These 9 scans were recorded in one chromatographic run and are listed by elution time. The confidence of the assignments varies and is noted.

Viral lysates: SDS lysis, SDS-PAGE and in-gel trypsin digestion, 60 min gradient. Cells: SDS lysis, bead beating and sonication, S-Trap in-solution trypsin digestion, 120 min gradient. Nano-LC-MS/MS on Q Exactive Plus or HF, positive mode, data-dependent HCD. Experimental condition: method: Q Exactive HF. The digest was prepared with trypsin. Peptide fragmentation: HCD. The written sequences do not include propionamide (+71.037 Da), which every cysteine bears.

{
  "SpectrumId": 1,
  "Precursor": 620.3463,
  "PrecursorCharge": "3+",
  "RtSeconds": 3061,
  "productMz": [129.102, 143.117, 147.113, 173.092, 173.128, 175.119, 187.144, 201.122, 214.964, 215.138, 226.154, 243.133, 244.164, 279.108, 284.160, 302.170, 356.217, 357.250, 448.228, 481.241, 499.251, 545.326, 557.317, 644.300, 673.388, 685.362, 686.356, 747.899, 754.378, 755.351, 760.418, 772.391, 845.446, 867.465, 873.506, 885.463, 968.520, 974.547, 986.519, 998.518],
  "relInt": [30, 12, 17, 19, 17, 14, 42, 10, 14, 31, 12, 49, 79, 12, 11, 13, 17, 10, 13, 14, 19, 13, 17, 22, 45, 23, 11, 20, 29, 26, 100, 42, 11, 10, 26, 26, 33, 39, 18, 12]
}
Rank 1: ATNK[Methyl]QQSITISGASTLPK 85%
Formula: C79H139N23O28; Precursor error: +0.6 ppm; Order not fixed by the main ion series: A1-T2, N3-Q6, G12-A13, S14-T15
Interpreted peaks: 129.102 y1-H2O, 147.113 y1, 173.092 b2, 173.128 SI-CO internal, 187.144 IT-CO internal, 201.122 SI internal, 215.138 IT internal, 226.154 y2-H2O, 244.164 y2, 284.160 SIT-H2O internal, 302.170 SIT internal, 357.250 y3, 545.326 y5, 673.388 y7, 685.362 b6, 754.378 b7-H2O, 760.418 y8, 772.391 b7, 867.465 b8-H2O, 873.506 y9, 885.463 b8, 968.520 b9-H2O, 974.547 y10, 986.519 b9

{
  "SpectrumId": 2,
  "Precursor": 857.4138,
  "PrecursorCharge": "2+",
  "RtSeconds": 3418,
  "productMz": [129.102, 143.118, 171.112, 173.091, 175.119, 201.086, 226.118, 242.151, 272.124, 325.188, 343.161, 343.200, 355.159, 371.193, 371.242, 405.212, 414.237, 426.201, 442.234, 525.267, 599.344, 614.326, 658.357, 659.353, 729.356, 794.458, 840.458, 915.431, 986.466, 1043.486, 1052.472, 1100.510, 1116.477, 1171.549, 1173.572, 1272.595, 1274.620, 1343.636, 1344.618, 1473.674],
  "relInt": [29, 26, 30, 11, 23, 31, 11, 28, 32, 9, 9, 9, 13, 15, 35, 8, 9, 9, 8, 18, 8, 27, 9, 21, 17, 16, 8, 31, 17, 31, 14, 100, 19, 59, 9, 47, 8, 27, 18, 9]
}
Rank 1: unassigned

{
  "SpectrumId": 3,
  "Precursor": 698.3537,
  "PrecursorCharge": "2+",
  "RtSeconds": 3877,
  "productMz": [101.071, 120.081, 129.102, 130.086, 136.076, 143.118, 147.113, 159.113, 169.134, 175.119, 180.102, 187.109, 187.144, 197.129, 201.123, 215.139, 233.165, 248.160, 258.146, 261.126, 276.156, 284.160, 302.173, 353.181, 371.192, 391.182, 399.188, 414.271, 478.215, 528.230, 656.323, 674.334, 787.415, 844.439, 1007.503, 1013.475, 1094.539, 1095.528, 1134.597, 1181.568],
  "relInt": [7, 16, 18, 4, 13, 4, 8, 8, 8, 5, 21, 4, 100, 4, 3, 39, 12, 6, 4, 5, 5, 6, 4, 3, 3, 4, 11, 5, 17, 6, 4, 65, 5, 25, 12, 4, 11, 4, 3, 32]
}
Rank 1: TLSSYGLP[Oxidation]VADEK 40%
Interpreted peaks: 129.102 y1-H2O, 130.086 y1-NH3, 136.076 Y immonium, 147.113 y1, 187.144 a2, 197.129 b2-H2O, 201.123 LS internal, 215.139 b2, 258.146 y2-H2O, 276.156 y2, 284.160 b3-H2O, 302.173 b3, 371.192 b4-H2O, 391.182 y3, 399.188 P[Oxidation]VAD internal, 528.230 P[Oxidation]VADE internal, 656.323 y6-H2O, 674.334 y6, 787.415 y7, 844.439 y8, 1007.503 y9, 1094.539 y10, 1181.568 y11

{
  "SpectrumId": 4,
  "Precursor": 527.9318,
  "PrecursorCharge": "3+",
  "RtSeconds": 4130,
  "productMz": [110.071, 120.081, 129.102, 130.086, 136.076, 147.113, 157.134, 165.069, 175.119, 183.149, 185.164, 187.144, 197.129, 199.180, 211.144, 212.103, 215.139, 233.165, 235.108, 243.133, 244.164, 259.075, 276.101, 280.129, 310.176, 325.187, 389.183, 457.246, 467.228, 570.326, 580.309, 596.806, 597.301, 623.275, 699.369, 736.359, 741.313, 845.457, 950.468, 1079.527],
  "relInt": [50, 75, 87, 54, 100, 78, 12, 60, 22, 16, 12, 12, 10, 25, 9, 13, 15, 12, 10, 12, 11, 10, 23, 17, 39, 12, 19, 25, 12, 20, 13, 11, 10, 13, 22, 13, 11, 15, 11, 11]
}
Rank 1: M[Oxidation]QLLENHEIFYK selected as M+1 99%
Formula: C72H109N17O21S; Order not fixed by the main ion series: M1-Q2, N6-H7
Interpreted peaks: 110.071 H immonium, 120.081 F immonium, 129.102 y1-H2O, 130.086 y1-NH3, 136.076 Y immonium, 147.113 y1, 212.103 b2-CH4SO, 215.139 LE-CO internal, 243.133 LE internal, 259.075 b2-NH3, 276.101 b2, 310.176 y2, 325.187 b3-CH4SO, 389.183 b3, 457.246 y3, 467.228 y7-NH3²⁺, 570.326 y4, 596.806 y9²⁺, 699.369 y5, 950.468 y7, 1079.527 y8

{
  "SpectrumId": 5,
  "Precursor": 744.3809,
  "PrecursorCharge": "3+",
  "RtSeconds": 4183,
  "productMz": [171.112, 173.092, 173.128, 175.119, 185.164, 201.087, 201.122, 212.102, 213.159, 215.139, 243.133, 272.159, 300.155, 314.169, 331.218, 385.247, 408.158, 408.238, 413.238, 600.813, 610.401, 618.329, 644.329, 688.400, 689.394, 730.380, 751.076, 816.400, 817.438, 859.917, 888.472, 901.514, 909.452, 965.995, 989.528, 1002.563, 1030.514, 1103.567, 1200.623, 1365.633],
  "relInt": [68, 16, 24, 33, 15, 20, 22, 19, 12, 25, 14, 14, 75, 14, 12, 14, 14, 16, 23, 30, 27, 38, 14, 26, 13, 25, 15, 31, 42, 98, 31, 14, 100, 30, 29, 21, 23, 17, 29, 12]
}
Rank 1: VAEIVSGDTVVVAEQDGTERR selected as M+1 90%
Formula: C92H156N28O36; Order not fixed by the main ion series: V1-A2, G7-D8, T9-D16, G17-E19
Interpreted peaks: 171.112 b2, 173.092 AE-CO internal, 173.128 TV-CO internal, 175.119 y1, 185.164 IV-CO internal, 201.087 AE internal, 201.122 TV internal, 213.159 IV internal, 215.139 EI-CO internal, 243.133 EI internal, 272.159 a3, 300.155 b3, 314.169 AEI internal, 331.218 y2, 413.238 b4, 618.329 y5, 644.329 y18³⁺, 730.380 y13²⁺, 816.400 y15²⁺, 859.917 y16²⁺, 909.452 y17²⁺, 965.995 y18²⁺, 1030.514 y19²⁺

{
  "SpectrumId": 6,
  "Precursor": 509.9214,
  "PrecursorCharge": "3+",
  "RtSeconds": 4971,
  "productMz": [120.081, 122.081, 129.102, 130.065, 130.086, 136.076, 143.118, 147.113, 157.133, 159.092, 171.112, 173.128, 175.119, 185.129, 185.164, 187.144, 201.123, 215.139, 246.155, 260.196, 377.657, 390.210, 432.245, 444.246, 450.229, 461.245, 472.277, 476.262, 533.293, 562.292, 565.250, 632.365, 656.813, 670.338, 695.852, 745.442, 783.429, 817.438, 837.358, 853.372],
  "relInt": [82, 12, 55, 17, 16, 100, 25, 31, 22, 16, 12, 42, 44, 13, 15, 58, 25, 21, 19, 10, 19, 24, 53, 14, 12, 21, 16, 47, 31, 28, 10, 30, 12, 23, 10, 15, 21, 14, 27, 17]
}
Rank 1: M[Oxidation]AAEEIVALTAGGTR, carrying a sodium ion in place of a proton (+21.982 Da) at an undetermined site 40%
Interpreted peaks: 175.119 y1, 390.210 y4, 461.245 y5, 562.292 y6, 853.372 b8

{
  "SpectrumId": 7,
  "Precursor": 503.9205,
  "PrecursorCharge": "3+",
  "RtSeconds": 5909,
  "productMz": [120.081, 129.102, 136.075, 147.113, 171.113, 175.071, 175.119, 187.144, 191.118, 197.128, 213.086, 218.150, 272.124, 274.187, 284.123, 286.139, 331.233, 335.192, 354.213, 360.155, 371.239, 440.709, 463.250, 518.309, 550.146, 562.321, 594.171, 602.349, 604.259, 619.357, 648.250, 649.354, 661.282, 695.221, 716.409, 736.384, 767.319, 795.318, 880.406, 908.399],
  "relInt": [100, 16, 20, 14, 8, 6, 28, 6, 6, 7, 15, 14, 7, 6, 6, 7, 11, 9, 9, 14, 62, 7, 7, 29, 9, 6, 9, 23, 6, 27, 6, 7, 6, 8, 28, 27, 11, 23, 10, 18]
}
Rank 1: N[Deamidated]SVPDFISSVQTSK 95%
Formula: C65H104N16O25; Precursor error: +2.5 ppm; Order not fixed by the main ion series: N1-F6, T12-S13
Interpreted peaks: 120.081 F immonium, 129.102 y1-H2O, 147.113 y1, 175.071 a2, 284.123 b3-H2O, 335.192 y3, 360.155 PDF internal, 463.250 y4, 562.321 y5, 649.354 y6, 661.282 b6, 736.384 y7

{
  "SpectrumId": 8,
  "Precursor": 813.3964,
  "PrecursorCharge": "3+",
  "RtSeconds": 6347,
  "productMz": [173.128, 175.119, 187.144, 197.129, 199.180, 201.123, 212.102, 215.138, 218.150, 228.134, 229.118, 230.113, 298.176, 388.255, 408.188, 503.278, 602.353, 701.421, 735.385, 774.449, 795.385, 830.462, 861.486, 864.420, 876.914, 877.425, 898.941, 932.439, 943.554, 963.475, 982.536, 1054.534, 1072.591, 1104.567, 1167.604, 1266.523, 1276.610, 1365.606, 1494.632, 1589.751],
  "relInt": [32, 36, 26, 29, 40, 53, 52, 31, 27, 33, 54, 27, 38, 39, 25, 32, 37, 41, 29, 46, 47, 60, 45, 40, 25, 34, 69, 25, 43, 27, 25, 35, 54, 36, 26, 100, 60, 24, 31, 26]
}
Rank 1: RVTYTNEGDDDVELEVVDGLAK selected as M+1 99%
Formula: C103H165N27O41; Order not fixed by the main ion series: R1-N6, G8-D11, G19-L20, A21-K22
Interpreted peaks: 201.123 y2-NH3, 218.150 y2, 388.255 y4, 503.278 y5, 602.353 y6, 701.421 y7, 735.385 b6, 830.462 y8, 864.420 b7, 943.554 y9, 1072.591 y10, 1266.523 b11, 1365.606 b12, 1494.632 b13

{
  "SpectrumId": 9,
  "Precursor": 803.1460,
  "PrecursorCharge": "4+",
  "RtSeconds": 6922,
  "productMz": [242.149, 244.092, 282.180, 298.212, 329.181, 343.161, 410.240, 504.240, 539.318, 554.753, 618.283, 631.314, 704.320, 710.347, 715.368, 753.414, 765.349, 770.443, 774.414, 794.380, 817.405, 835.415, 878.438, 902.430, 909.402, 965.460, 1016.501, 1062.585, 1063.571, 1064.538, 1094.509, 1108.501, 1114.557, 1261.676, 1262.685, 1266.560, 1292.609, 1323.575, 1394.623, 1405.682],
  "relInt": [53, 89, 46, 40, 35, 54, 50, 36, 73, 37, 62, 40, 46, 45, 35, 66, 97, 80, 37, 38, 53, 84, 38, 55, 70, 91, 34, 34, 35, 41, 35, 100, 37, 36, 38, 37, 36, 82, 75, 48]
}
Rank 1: GRGTTTGYDQAIALPALQAGGDESLFNENNK selected as M+1 99%
Formula: C136H214N40O50; Order not fixed by the main ion series: G1-G7, Q10-A11, I12-A13, P15-Q18, G21-D22, E28-K31
Interpreted peaks: 242.149 LQ internal, 244.092 DQ internal, 282.180 ALP internal, 298.212 IAL internal, 410.240 PALQ internal, 504.240 y4, 554.753 b11²⁺, 618.283 y5, 631.314 b7, 765.349 y6, 794.380 b8, 835.415 b17-NH3²⁺, 878.438 y7, 902.430 y17²⁺, 909.402 b9, 965.460 y8, 1094.509 y9, 1108.501 b11, 1266.560 y11, 1292.609 b13, 1323.575 y12, 1394.623 y13, 1405.682 b14